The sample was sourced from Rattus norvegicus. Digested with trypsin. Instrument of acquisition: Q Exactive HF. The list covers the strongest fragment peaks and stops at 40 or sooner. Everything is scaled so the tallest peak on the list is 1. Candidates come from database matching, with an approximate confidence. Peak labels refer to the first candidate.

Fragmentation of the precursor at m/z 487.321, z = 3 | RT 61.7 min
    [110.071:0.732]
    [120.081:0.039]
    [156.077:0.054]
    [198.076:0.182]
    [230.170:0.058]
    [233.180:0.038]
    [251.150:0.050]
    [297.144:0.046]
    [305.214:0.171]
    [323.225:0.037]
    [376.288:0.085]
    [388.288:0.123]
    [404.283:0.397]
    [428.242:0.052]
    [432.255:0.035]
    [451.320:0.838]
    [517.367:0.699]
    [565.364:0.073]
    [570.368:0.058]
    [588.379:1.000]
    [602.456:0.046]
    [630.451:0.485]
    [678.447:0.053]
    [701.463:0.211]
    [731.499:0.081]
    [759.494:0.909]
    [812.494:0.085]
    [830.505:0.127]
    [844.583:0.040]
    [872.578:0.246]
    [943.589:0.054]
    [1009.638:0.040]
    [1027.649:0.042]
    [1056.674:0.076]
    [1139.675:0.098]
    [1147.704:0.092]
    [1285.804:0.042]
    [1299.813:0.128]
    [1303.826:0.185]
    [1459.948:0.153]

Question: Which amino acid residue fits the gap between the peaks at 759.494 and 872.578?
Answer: The gap equals 113.084 and corresponds to leucine or isoleucine (L/I), which has a residue mass of 113.084.

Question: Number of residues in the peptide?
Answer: Residues: 7.

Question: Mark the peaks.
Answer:
451.32  y1 +K[TMTpro]
588.38  y2 +H
701.46  y3 +L
830.51  y4 +E
943.59  y5 +I
1056.67  y6 +L
404.28  b1 +[TMTpro]-V
517.37  b2 +L
630.45  b3 +I
759.49  b4 +E
872.58  b5 +L
1009.64  b6 +H
570.37  y2-H2O
812.49  y4-H2O
376.29  a1
602.46  a3
731.50  a4
844.58  a5
1459.95  prec
251.15  int LH
110.07  immonium H
305.21  tag ion

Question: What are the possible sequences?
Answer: [TMTpro]-VLIELHK[TMTpro]
ID confidence: 99%

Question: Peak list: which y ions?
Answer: y1, y2, y3, y4, y5 and y6.

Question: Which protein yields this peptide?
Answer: Cdc42-interacting protein 4 (Trip10, P97531), residues 267 to 273.

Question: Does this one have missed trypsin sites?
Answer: No missed sites.

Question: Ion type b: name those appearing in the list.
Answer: b1, b2, b3, b4, b5 and b6.